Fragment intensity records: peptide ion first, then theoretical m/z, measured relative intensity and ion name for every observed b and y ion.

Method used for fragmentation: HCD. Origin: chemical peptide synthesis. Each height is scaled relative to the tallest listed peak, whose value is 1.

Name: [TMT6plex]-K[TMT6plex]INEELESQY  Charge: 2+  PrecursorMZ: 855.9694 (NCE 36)
peak_mz=182.081, abundance=0.04, assignment=y1
peak_mz=310.140, abundance=0.03, assignment=y2
peak_mz=397.172, abundance=0.01, assignment=y3
peak_mz=536.824, abundance=1.00, assignment=b5++
peak_mz=587.428, abundance=0.16, assignment=b1
peak_mz=593.366, abundance=0.45, assignment=b6++
peak_mz=657.887, abundance=0.63, assignment=b7++
peak_mz=700.512, abundance=0.07, assignment=b2
peak_mz=701.403, abundance=0.25, assignment=b8++
peak_mz=765.432, abundance=0.08, assignment=b9++
peak_mz=814.555, abundance=0.08, assignment=b3
peak_mz=943.598, abundance=0.12, assignment=b4
peak_mz=1072.640, abundance=0.29, assignment=b5
peak_mz=1185.724, abundance=0.12, assignment=b6
peak_mz=1314.767, abundance=0.13, assignment=b7
peak_mz=1401.799, abundance=0.04, assignment=b8

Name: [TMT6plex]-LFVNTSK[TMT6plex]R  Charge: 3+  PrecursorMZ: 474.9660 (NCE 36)
peak_mz=175.119, abundance=0.76, assignment=y1
peak_mz=266.692, abundance=0.06, assignment=y2++
peak_mz=310.208, abundance=0.09, assignment=y3++
peak_mz=343.254, abundance=0.56, assignment=b1
peak_mz=360.732, abundance=0.09, assignment=y4++
peak_mz=417.753, abundance=0.06, assignment=y5++
peak_mz=467.288, abundance=0.15, assignment=y6++
peak_mz=490.323, abundance=1.00, assignment=b2
peak_mz=540.822, abundance=0.74, assignment=y7++
peak_mz=589.391, abundance=0.59, assignment=b3
peak_mz=624.889, abundance=0.71, assignment=b7++
peak_mz=703.434, abundance=0.56, assignment=b4
peak_mz=720.457, abundance=0.06, assignment=y4
peak_mz=804.482, abundance=0.09, assignment=b5
peak_mz=834.500, abundance=0.18, assignment=y5
peak_mz=891.514, abundance=0.09, assignment=b6
peak_mz=933.568, abundance=0.09, assignment=y6
peak_mz=1080.636, abundance=0.12, assignment=y7

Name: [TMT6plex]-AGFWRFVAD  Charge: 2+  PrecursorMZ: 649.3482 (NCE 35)
peak_mz=134.045, abundance=0.08, assignment=y1
peak_mz=205.082, abundance=0.34, assignment=y2
peak_mz=301.207, abundance=0.35, assignment=b1
peak_mz=358.229, abundance=0.17, assignment=b2
peak_mz=424.242, abundance=1.00, assignment=b5++
peak_mz=497.777, abundance=0.38, assignment=b6++
peak_mz=505.297, abundance=0.88, assignment=b3
peak_mz=547.311, abundance=0.91, assignment=b7++
peak_mz=582.829, abundance=0.91, assignment=b8++
peak_mz=607.320, abundance=0.08, assignment=y5
peak_mz=691.377, abundance=0.31, assignment=b4
peak_mz=793.399, abundance=0.14, assignment=y6
peak_mz=940.468, abundance=0.08, assignment=y7
peak_mz=997.489, abundance=0.44, assignment=y8

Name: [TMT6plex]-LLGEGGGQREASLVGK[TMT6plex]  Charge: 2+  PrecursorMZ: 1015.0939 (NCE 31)
peak_mz=343.254, abundance=0.44, assignment=b1
peak_mz=376.276, abundance=0.56, assignment=y1
peak_mz=433.297, abundance=0.78, assignment=y2
peak_mz=456.338, abundance=0.33, assignment=b2
peak_mz=532.366, abundance=0.22, assignment=y3
peak_mz=642.402, abundance=0.33, assignment=b4
peak_mz=694.396, abundance=1.00, assignment=y12++
peak_mz=732.482, abundance=0.11, assignment=y5
peak_mz=749.415, abundance=0.11, assignment=b13++
peak_mz=798.949, abundance=0.22, assignment=b14++
peak_mz=803.519, abundance=0.22, assignment=y6
peak_mz=843.970, abundance=0.22, assignment=y15++
peak_mz=932.561, abundance=0.22, assignment=y7
peak_mz=1226.669, abundance=0.22, assignment=b10
peak_mz=1387.786, abundance=0.22, assignment=y12
peak_mz=1497.822, abundance=0.11, assignment=b13
peak_mz=1573.850, abundance=0.22, assignment=y14
peak_mz=1596.891, abundance=0.33, assignment=b14
peak_mz=1653.912, abundance=0.11, assignment=b15
peak_mz=1686.934, abundance=0.22, assignment=y15

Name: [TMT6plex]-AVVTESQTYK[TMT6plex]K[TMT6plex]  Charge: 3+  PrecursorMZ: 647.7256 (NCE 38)
peak_mz=301.207, abundance=0.89, assignment=b1
peak_mz=367.270, abundance=0.10, assignment=y2++
peak_mz=376.276, abundance=1.00, assignment=y1
peak_mz=400.276, abundance=0.96, assignment=b2
peak_mz=448.802, abundance=0.10, assignment=y3++
peak_mz=499.344, abundance=0.83, assignment=b3
peak_mz=563.355, abundance=0.25, assignment=y5++
peak_mz=600.392, abundance=0.24, assignment=b4
peak_mz=606.871, abundance=0.53, assignment=y6++
peak_mz=671.393, abundance=0.25, assignment=y7++
peak_mz=721.916, abundance=0.58, assignment=y8++
peak_mz=729.434, abundance=0.48, assignment=b5
peak_mz=733.534, abundance=0.22, assignment=y2
peak_mz=771.451, abundance=0.78, assignment=y9++
peak_mz=783.451, abundance=0.32, assignment=b10++
peak_mz=816.466, abundance=0.18, assignment=b6
peak_mz=820.985, abundance=0.50, assignment=y10++
peak_mz=896.597, abundance=0.11, assignment=y3
peak_mz=944.525, abundance=0.15, assignment=b7
peak_mz=997.645, abundance=0.18, assignment=y4
peak_mz=1045.573, abundance=0.12, assignment=b8
peak_mz=1212.735, abundance=0.12, assignment=y6
peak_mz=1442.826, abundance=0.12, assignment=y8

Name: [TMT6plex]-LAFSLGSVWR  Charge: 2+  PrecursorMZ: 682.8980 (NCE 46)
peak_mz=175.119, abundance=1.00, assignment=y1
peak_mz=343.254, abundance=0.70, assignment=b1
peak_mz=361.198, abundance=0.20, assignment=y2
peak_mz=414.291, abundance=0.51, assignment=b2
peak_mz=460.267, abundance=0.06, assignment=y3
peak_mz=476.256, abundance=0.02, assignment=y8++
peak_mz=547.299, abundance=0.04, assignment=y4
peak_mz=561.360, abundance=0.37, assignment=b3
peak_mz=604.320, abundance=0.09, assignment=y5
peak_mz=648.392, abundance=0.56, assignment=b4
peak_mz=717.404, abundance=0.07, assignment=y6
peak_mz=761.476, abundance=0.13, assignment=b5
peak_mz=804.436, abundance=0.10, assignment=y7
peak_mz=818.497, abundance=0.31, assignment=b6
peak_mz=905.529, abundance=0.17, assignment=b7
peak_mz=951.505, abundance=0.07, assignment=y8
peak_mz=1022.542, abundance=0.14, assignment=y9

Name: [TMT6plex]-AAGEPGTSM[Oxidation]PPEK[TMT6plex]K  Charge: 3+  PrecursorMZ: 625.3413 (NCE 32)
peak_mz=301.207, abundance=0.04, assignment=b1
peak_mz=365.737, abundance=0.09, assignment=y4++
peak_mz=372.244, abundance=0.02, assignment=b2
peak_mz=414.263, abundance=1.00, assignment=y5++
peak_mz=487.781, abundance=0.10, assignment=y6++
peak_mz=504.371, abundance=0.08, assignment=y2
peak_mz=531.297, abundance=0.06, assignment=y7++
peak_mz=558.308, abundance=0.46, assignment=b4
peak_mz=610.331, abundance=0.03, assignment=y9++
peak_mz=633.413, abundance=0.06, assignment=y3
peak_mz=655.361, abundance=0.02, assignment=b5
peak_mz=658.858, abundance=0.10, assignment=y10++
peak_mz=712.383, abundance=0.05, assignment=b6
peak_mz=730.466, abundance=0.22, assignment=y4
peak_mz=787.408, abundance=0.03, assignment=y13++
peak_mz=813.430, abundance=0.08, assignment=b7
peak_mz=827.519, abundance=0.45, assignment=y5
peak_mz=900.462, abundance=0.10, assignment=b8
peak_mz=1047.498, abundance=0.14, assignment=b9

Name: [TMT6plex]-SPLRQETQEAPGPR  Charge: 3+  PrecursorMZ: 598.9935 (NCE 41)
peak_mz=175.119, abundance=0.31, assignment=y1
peak_mz=213.627, abundance=0.08, assignment=y4++
peak_mz=272.172, abundance=0.09, assignment=y2
peak_mz=317.202, abundance=0.52, assignment=b1
peak_mz=329.193, abundance=0.09, assignment=y3
peak_mz=342.224, abundance=0.23, assignment=b4++
peak_mz=406.253, abundance=0.03, assignment=b5++
peak_mz=414.255, abundance=0.03, assignment=b2
peak_mz=426.246, abundance=0.62, assignment=y4
peak_mz=470.774, abundance=0.17, assignment=b6++
peak_mz=497.283, abundance=0.69, assignment=y5
peak_mz=521.298, abundance=0.11, assignment=b7++
peak_mz=527.339, abundance=0.35, assignment=b3
peak_mz=585.327, abundance=0.38, assignment=b8++
peak_mz=626.326, abundance=0.29, assignment=y6
peak_mz=634.821, abundance=0.05, assignment=y11++
peak_mz=649.849, abundance=1.00, assignment=b9++
peak_mz=683.440, abundance=0.05, assignment=b4
peak_mz=685.367, abundance=0.43, assignment=b10++
peak_mz=733.894, abundance=0.06, assignment=b11++
peak_mz=739.889, abundance=0.22, assignment=y13++
peak_mz=754.384, abundance=0.22, assignment=y7
peak_mz=762.404, abundance=0.18, assignment=b12++
peak_mz=810.931, abundance=0.11, assignment=b13++
peak_mz=855.432, abundance=0.32, assignment=y8
peak_mz=984.474, abundance=0.15, assignment=y9
peak_mz=1041.589, abundance=0.02, assignment=b7
peak_mz=1112.533, abundance=0.17, assignment=y10
peak_mz=1169.648, abundance=0.02, assignment=b8
peak_mz=1298.690, abundance=0.03, assignment=b9
peak_mz=1369.727, abundance=0.03, assignment=b10

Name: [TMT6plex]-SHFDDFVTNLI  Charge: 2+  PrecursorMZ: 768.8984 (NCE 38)
peak_mz=245.186, abundance=0.05, assignment=y2
peak_mz=317.202, abundance=0.02, assignment=b1
peak_mz=416.195, abundance=1.00, assignment=b5++
peak_mz=454.261, abundance=0.10, assignment=b2
peak_mz=489.730, abundance=0.42, assignment=b6++
peak_mz=539.264, abundance=0.08, assignment=b7++
peak_mz=589.788, abundance=0.03, assignment=b8++
peak_mz=601.330, abundance=0.04, assignment=b3
peak_mz=646.809, abundance=0.02, assignment=b9++
peak_mz=703.351, abundance=0.02, assignment=b10++
peak_mz=716.357, abundance=0.08, assignment=b4
peak_mz=831.383, abundance=0.32, assignment=b5
peak_mz=978.452, abundance=0.18, assignment=b6
peak_mz=1077.520, abundance=0.07, assignment=b7
peak_mz=1178.568, abundance=0.01, assignment=b8
peak_mz=1292.611, abundance=0.01, assignment=b9

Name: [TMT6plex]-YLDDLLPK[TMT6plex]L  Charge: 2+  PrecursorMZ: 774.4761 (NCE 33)
peak_mz=393.234, abundance=0.25, assignment=b1
peak_mz=489.360, abundance=0.03, assignment=y2
peak_mz=506.318, abundance=0.13, assignment=b2
peak_mz=586.413, abundance=1.00, assignment=y3
peak_mz=621.345, abundance=0.37, assignment=b3
peak_mz=699.497, abundance=0.15, assignment=y4
peak_mz=708.929, abundance=0.19, assignment=b8++
peak_mz=736.371, abundance=0.53, assignment=b4
peak_mz=812.581, abundance=0.28, assignment=y5
peak_mz=849.456, abundance=0.28, assignment=b5
peak_mz=927.608, abundance=0.19, assignment=y6
peak_mz=962.540, abundance=0.43, assignment=b6
peak_mz=1042.635, abundance=0.10, assignment=y7
peak_mz=1155.719, abundance=0.09, assignment=y8

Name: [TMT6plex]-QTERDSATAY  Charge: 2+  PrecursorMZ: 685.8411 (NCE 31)
peak_mz=182.081, abundance=0.28, assignment=y1
peak_mz=253.118, abundance=0.20, assignment=y2
peak_mz=358.229, abundance=0.19, assignment=b1
peak_mz=430.227, abundance=0.71, assignment=b5++
peak_mz=509.262, abundance=0.13, assignment=b7++
peak_mz=559.786, abundance=0.51, assignment=b8++
peak_mz=588.319, abundance=0.31, assignment=b3
peak_mz=595.304, abundance=1.00, assignment=b9++
peak_mz=783.363, abundance=0.25, assignment=y7
peak_mz=1013.453, abundance=0.39, assignment=y9
peak_mz=1118.564, abundance=0.11, assignment=b8

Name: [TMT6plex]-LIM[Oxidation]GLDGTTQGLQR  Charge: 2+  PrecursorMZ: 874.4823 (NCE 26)
peak_mz=175.119, abundance=0.12, assignment=y1
peak_mz=343.254, abundance=0.38, assignment=b1
peak_mz=456.338, abundance=0.38, assignment=b2
peak_mz=860.458, abundance=1.00, assignment=y8
peak_mz=888.506, abundance=0.50, assignment=b6
peak_mz=1145.591, abundance=0.25, assignment=y11
peak_mz=1292.626, abundance=0.12, assignment=y12
peak_mz=1405.710, abundance=0.25, assignment=y13

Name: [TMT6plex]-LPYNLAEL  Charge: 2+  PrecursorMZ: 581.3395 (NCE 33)
peak_mz=132.102, abundance=0.05, assignment=y1
peak_mz=261.145, abundance=0.04, assignment=y2
peak_mz=332.182, abundance=0.02, assignment=y3
peak_mz=343.254, abundance=0.21, assignment=b1
peak_mz=440.307, abundance=0.02, assignment=b2
peak_mz=603.370, abundance=0.17, assignment=b3
peak_mz=717.413, abundance=1.00, assignment=b4
peak_mz=830.497, abundance=0.28, assignment=b5
peak_mz=901.534, abundance=0.23, assignment=b6
peak_mz=1030.577, abundance=0.05, assignment=b7

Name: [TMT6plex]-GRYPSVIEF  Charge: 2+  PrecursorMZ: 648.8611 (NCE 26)
peak_mz=166.086, abundance=0.04, assignment=y1
peak_mz=295.129, abundance=0.05, assignment=y2
peak_mz=395.724, abundance=0.03, assignment=b5++
peak_mz=408.213, abundance=0.02, assignment=y3
peak_mz=443.293, abundance=0.02, assignment=b2
peak_mz=445.258, abundance=0.08, assignment=b6++
peak_mz=501.800, abundance=0.26, assignment=b7++
peak_mz=566.322, abundance=1.00, assignment=b8++
peak_mz=606.356, abundance=0.03, assignment=b3
peak_mz=691.366, abundance=0.04, assignment=y6
peak_mz=889.509, abundance=0.08, assignment=b6
peak_mz=1002.593, abundance=0.14, assignment=b7
peak_mz=1131.636, abundance=0.05, assignment=b8